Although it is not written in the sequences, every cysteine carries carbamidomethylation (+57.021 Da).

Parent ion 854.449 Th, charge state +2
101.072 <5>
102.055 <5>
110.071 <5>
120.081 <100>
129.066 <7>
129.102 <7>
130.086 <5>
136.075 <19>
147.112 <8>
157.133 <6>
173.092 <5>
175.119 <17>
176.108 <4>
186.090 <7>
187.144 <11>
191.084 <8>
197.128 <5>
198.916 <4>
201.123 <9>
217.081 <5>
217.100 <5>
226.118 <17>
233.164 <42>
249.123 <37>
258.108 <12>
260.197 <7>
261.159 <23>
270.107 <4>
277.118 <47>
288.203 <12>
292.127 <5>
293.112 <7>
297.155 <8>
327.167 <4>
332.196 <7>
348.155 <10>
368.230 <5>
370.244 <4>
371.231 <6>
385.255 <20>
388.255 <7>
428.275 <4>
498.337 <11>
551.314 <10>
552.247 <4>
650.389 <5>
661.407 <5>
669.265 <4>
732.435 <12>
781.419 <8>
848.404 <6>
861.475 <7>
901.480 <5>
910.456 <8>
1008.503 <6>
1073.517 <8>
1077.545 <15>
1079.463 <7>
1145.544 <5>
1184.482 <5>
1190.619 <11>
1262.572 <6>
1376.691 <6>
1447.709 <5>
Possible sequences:
#1 FLAGELSEEAYLPLR [0.99]
Chemical formula: C79H122N18O24 | Calculated mass: 1706.8879 Da | Share of listed intensity explained: 51% | Bond coverage: 11 of 14 | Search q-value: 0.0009 | Order not fixed by the main ion series: F1-L2, G4-E5, S7-E8
Peak annotations: int AG-CO 101.07, Imm-E 102.06, Imm-F 120.08, int AG 129.07, Imm-Y 136.08, y1 175.12, int LS 201.12, int SE 217.08, a2 233.16, int AGE 258.11, b2 261.16, y2 288.20, b3 332.20, y3-NH3 368.23, y3 385.26, y4 498.34, y5 661.41, y6 732.44, y7 861.48, y9 1077.55, y10 1190.62, y12 1376.69

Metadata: Protease for the digest: trypsin. The instrument was Q Exactive, and the fragmentation method was HCD.